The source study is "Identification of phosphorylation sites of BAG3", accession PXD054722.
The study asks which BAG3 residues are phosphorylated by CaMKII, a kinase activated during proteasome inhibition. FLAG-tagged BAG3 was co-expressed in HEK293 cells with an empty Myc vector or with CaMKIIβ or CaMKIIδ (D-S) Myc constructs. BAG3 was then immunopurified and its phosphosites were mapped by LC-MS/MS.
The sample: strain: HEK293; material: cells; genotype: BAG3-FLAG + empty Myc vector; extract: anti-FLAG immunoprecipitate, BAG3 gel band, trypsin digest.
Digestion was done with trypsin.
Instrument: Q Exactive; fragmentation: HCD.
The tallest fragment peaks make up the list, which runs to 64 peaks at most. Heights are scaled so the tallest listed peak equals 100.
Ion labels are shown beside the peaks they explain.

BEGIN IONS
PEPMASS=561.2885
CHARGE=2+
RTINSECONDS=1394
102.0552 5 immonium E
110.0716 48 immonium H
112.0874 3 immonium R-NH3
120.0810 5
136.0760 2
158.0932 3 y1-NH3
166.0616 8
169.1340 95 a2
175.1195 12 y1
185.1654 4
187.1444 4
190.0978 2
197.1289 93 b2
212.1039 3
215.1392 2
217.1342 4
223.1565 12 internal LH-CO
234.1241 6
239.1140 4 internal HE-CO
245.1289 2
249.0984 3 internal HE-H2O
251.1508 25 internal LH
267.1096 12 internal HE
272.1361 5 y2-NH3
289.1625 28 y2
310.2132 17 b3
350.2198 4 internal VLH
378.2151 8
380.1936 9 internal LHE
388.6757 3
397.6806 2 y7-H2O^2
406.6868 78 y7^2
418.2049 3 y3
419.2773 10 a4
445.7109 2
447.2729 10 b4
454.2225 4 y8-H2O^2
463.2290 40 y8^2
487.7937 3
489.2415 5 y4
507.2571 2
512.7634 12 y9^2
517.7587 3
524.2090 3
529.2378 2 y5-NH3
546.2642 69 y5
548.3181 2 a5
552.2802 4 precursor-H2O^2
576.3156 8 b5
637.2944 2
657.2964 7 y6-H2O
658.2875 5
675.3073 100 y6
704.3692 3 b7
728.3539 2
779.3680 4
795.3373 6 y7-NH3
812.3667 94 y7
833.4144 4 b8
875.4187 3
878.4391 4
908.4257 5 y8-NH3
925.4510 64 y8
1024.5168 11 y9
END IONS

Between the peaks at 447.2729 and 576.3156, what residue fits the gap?
The two peaks differ by 129.0427; this matches glutamate (E), residue mass 129.0426.

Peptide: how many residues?
It has 10 residues.

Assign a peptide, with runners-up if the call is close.
  PVLHEGAENR (almost certain)

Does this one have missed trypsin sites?
No.